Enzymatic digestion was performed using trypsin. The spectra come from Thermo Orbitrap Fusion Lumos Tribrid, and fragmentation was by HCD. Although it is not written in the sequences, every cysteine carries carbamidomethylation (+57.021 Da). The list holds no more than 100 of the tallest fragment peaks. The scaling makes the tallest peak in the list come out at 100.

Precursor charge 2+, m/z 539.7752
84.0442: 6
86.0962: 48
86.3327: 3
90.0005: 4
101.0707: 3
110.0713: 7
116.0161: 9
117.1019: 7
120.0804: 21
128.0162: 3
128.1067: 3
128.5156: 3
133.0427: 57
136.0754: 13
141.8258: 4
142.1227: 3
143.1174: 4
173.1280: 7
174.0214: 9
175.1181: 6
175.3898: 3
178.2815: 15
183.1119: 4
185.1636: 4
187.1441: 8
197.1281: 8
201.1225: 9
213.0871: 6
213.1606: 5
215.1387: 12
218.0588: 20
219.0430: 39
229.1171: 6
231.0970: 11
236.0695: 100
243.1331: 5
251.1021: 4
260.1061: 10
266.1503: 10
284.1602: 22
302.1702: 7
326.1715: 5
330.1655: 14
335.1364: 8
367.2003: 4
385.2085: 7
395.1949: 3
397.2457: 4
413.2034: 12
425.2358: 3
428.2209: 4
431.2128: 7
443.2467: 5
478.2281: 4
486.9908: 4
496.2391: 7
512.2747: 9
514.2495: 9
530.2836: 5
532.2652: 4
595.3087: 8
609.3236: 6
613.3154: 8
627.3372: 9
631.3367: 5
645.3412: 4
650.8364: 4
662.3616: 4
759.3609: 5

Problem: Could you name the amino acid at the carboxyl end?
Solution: It is glycine (G).

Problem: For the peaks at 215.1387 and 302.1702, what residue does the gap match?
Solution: A difference of 87.0315 is observed; it matches serine (S), residue mass 87.0320.

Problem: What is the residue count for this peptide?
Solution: Residue count: 10.

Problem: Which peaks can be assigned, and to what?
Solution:
* 236.07 = y2
* 335.14 = y3
* 215.14 = b2
* 302.17 = b3
* 645.34 = b6
* 218.06 = y2-H2O
* 759.36 = y7-H2O
* 197.13 = b2-H2O
* 284.16 = b3-H2O
* 397.25 = b4-H2O
* 627.34 = b6-H2O
* 187.14 = a2
* 330.17 = internal TEV
* 431.21 = internal SLTE
* 443.25 = internal LTEV
* 84.04 = imm. E-H2O
* 86.10 = imm. L/I
* 133.04 = imm. C(cam)

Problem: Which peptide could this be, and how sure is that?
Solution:
1. ITSLTEVVCG, 99%